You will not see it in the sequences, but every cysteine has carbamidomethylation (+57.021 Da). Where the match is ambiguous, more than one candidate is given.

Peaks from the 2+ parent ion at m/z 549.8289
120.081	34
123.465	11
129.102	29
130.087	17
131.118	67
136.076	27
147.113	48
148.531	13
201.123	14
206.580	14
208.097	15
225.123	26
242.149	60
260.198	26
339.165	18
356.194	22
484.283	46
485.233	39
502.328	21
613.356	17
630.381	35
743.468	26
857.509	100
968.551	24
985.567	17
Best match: IQNIQELLK
Conf.: confident, 99%
Alternative assignments: none found
Mods: none | Calculated monoisotopic mass: 1097.6445 Da | Precursor mass error: -1.1 ppm | Matched intensity: 75% | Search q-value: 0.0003 | Neutral mass: 1097.643 Da
What each peak is: {"y1": 147.113, "y2": 260.198, "y4": 502.328, "y5": 630.381, "y6": 743.468, "y7": 857.509, "y8": 985.567, "b2": 242.149, "b3": 356.194, "y1-H2O": 129.102, "y1-NH3": 130.087, "y5-NH3": 613.356, "y8-NH3": 968.551, "y8-H2O²⁺": 484.283, "b2-NH3": 225.123, "b3-NH3": 339.165, "int NIQE": 485.233}

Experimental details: Conditions of this sample: organism: Plasmodium falciparum. The protease used was trypsin. The fragments were produced by HCD.